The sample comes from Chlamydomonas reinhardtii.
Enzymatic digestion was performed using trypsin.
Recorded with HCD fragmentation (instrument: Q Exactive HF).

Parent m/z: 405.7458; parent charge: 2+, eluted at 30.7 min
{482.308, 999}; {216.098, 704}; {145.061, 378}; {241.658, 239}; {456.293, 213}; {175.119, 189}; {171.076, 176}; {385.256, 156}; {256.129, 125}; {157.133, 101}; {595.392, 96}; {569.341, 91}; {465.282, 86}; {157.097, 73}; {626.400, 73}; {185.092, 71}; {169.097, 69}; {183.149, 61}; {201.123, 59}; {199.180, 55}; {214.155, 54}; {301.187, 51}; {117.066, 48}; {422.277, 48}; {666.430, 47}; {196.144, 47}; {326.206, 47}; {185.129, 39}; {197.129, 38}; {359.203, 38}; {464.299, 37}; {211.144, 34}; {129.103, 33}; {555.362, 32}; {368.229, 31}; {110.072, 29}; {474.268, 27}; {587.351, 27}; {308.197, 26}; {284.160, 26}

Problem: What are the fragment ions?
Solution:
y1: 175.119
y3: 385.256
y4: 482.308
y4²⁺: 241.658
y5: 595.392
y6: 666.430
b2: 145.061
b3: 216.098
y3-NH3: 368.229
y4-H2O: 464.299
y4-NH3: 465.282
a2: 117.066
internal AL-CO: 157.133
internal LP-CO: 183.149
internal AL: 185.129
internal LP: 211.144
internal LPP: 308.197

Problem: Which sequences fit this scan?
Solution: SGALPPLR (confidence 99%)